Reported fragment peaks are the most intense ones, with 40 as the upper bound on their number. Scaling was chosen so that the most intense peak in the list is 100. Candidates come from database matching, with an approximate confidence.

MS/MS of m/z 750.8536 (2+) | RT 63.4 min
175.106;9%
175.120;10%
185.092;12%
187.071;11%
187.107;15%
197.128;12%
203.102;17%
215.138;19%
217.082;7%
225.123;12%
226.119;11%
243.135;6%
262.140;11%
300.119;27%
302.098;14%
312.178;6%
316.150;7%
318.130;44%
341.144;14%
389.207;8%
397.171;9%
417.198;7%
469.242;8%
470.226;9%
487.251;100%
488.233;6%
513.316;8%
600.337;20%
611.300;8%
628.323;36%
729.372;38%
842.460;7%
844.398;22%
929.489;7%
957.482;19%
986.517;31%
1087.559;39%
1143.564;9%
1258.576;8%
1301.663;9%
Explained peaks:
175.120 → y1+
628.323 → y5+
729.372 → y6+
844.398 → y7+
957.482 → y8+
1258.576 → y11+
243.135 → b2+
417.198 → y3-NH3+
611.300 → y5-NH3+
225.123 → b2-H2O+
397.171 → b4-H2O+
215.138 → a2+
302.098 → int DGE
Rank 1: ELDGELDTPPMQR (99%)
Mods: none | Chemical formula: C62H101N17O24S | Monoisotopic mass: 1499.6926 Da | Share of listed intensity explained: 31% | Backbone bonds with an ion: 6 of 12 | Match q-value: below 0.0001 | Species: Cupriavidus metallidurans | Neutral mass: 1499.693 Da

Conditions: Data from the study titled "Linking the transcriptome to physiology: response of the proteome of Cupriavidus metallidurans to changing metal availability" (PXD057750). The sample is from Cupriavidus metallidurans CH34. Sample details: medium: Tris-buffered mineral salt medium with sodium gluconate. Protease: trypsin. Mass spectrometer Orbitrap Exploris 480, fragmentation HCD.